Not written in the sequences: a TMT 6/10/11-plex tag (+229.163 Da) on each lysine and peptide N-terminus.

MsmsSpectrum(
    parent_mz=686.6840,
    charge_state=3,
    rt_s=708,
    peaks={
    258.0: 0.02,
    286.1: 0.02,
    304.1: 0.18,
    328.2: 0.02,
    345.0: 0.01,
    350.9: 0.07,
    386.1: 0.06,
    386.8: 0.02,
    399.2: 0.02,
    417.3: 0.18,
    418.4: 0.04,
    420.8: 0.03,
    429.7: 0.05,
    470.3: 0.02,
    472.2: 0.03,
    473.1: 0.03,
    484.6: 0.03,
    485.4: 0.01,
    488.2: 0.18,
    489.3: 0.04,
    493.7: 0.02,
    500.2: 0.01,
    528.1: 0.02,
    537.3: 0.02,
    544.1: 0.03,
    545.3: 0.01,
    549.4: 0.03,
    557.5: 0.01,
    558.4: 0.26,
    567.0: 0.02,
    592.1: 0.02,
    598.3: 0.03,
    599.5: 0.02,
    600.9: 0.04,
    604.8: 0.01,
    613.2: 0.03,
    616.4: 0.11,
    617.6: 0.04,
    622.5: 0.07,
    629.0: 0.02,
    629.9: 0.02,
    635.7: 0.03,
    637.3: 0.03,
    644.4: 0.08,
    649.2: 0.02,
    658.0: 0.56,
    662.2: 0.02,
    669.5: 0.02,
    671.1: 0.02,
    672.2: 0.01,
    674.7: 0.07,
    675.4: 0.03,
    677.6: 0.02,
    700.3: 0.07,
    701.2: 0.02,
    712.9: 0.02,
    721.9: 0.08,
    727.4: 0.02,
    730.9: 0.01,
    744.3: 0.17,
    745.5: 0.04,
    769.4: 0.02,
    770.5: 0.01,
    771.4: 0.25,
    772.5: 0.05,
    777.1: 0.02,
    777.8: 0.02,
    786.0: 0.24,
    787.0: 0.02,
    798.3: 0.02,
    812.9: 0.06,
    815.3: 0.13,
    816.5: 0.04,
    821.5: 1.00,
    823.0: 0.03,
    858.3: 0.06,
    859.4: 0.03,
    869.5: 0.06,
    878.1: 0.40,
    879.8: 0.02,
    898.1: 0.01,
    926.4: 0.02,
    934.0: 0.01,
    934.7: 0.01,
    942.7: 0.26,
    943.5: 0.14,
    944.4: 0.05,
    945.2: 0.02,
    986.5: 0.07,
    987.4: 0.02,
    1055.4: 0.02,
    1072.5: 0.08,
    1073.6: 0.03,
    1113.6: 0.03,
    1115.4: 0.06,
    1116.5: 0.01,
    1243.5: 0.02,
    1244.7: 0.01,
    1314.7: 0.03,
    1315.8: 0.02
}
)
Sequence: AAQEAASQEQAQQALER
Confidence: confident, 99%
Next best: -
PTMs: only the fixed ones | Chemical formula: C81[13C]4H141N26[15N]O32 | Calculated monoisotopic mass: 2057.0340 Da | Precursor mass error: -1.9 ppm | Bonds covered: 12 of 16 | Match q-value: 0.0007 | Source protein: Peroxynitrite isomerase THAP4 (THAP4, Q8WY91) | Position in protein: 157-173 | Protein's organism: Homo sapiens | Measured neutral mass: 2057.030 Da | Order not shown by the fragments: A1-A5
Fragment matches:
m/z 304.1: y2
m/z 417.3: y3
m/z 488.2: y4
m/z 616.4: y5
m/z 744.3: y6
m/z 815.3: y7
m/z 1072.5: y9
m/z 600.9: y10²⁺
m/z 644.4: y11²⁺
m/z 700.3: b5
m/z 771.4: b6
m/z 858.3: b7
m/z 986.5: b8
m/z 493.7: b8²⁺
m/z 1115.4: b9
m/z 558.4: b9²⁺
m/z 1243.5: b10
m/z 622.5: b10²⁺
m/z 1314.7: b11
m/z 658.0: b11²⁺
m/z 721.9: b12²⁺
m/z 786.0: b13²⁺
m/z 821.5: b14²⁺
m/z 878.1: b15²⁺
m/z 942.7: b16²⁺
m/z 286.1: y2-H2O
m/z 598.3: y5-H2O
m/z 418.4: y3 iso1
m/z 489.3: y4 iso1
m/z 701.2: b5 iso1
m/z 745.5: y6 iso1
m/z 772.5: b6 iso1
m/z 816.5: y7 iso1
m/z 859.4: b7 iso1
m/z 987.4: b8 iso1
m/z 1073.6: y9 iso1
m/z 1116.5: b9 iso1
m/z 1244.7: b10 iso1
m/z 1315.8: b11 iso1

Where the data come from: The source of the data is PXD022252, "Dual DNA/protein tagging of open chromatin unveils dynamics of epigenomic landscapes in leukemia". The sample was taken from Homo sapiens. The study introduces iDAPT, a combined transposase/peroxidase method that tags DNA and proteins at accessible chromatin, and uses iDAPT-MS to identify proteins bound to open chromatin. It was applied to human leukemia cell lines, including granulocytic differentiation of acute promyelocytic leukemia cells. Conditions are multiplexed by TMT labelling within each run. Conditions of this sample: material: nuclear lysate; extract: streptavidin enrichment of biotin-tagged chromatin proteins. The proteins had been digested by trypsin. Tandem mass spectra were obtained on LTQ Orbitrap by means of CID fragmentation. Fragment tolerance: 0.5 m/z.